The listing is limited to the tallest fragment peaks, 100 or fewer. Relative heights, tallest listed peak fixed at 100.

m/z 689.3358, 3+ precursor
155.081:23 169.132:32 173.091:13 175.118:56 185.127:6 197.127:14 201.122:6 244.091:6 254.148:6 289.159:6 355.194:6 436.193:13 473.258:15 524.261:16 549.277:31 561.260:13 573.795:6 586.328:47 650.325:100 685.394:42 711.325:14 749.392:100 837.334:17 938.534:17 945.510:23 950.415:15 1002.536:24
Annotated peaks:
175.118,y1 +R
289.159,y3 +GG
436.193,y4 +M[Oxidation]
549.277,y5 +L
650.325,y6 +T
749.392,y7 +V
945.510,y9 +PV
473.258,y9++
1002.536,y10 +G
586.328,y6-CH4SO
685.394,y7-CH4SO
938.534,y10-CH4SO
711.325,b7-H2O
173.091,a2
155.081,internal GP
169.132,internal PV-CO
197.127,internal PV
201.122,internal VT
254.148,internal GPV
Best match: EAEGKDVSTM[Oxidation]GPVVTLM[Oxidation]GGR
Chance of being right: 90%
Alternatives: none close
Elemental formula: C84H144N24O32S2
Monoisotopic mass: 2064.9820 Da
Error: +1.7 ppm
Matched intensity: 87%
Bond coverage: 8 of 19
Precursor neutral mass: 2064.986 Da
Order taken from the database: E1-M10, P12-V13

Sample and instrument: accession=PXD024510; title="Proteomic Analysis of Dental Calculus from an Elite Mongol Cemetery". Sample details: organism: Homo sapiens; material: dental calculus (archaeological); extract: SP3 protein extraction, trypsin digest. Proteolysis was carried out with trypsin. Tandem mass spectra were obtained on Q Exactive.